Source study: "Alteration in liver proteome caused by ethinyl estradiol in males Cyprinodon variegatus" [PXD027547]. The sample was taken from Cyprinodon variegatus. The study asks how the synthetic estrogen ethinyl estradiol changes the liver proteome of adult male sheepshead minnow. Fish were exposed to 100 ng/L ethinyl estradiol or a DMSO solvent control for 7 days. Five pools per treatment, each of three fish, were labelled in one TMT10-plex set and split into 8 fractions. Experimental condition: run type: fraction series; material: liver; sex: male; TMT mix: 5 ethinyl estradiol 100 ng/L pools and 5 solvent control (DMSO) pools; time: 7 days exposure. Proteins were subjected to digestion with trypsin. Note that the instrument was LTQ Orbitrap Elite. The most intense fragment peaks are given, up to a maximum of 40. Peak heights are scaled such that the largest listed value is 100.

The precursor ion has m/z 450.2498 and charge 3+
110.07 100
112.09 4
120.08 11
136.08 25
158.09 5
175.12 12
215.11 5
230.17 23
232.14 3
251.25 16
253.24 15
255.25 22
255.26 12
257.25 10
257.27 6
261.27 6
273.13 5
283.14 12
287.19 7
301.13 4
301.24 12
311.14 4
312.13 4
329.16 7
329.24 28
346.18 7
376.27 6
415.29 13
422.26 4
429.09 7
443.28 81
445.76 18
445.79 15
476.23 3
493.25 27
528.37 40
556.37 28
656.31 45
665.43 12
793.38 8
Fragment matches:
m/z 175.12: y1 +R
m/z 232.14: y2 +G
m/z 346.18: y3 +N
m/z 493.25: y4 +F
m/z 656.31: y5 +Y
m/z 793.38: y6 +H
m/z 329.24: b1 +(tmt)-V
m/z 443.28: b2 +N
m/z 556.37: b3 +L
m/z 158.09: y1-NH3
m/z 215.11: y2-NH3
m/z 329.16: y3-NH3
m/z 476.23: y4-NH3
m/z 301.24: a1
m/z 415.29: a2
m/z 528.37: a3
m/z 273.13: internal HY-CO
m/z 283.14: internal YF-CO
m/z 301.13: internal HY
m/z 311.14: internal YF
m/z 110.07: immonium H
m/z 112.09: immonium R-NH3
m/z 120.08: immonium F
m/z 136.08: immonium Y
m/z 230.17: whole tag
Proposed sequence: (tmt)-VNLHYFNGR
Confidence in the match: confident, 99%
Other candidates: -
Modified residues: a TMT 6/10/11-plex tag on the N-terminus
Molecular formula: C59[13C]4H94N17[15N]O15
Matched intensity: 76%
Cleavages seen: 8 of 8
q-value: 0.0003
Taxon: Cyprinodon variegatus
Order not fixed by the main ion series: none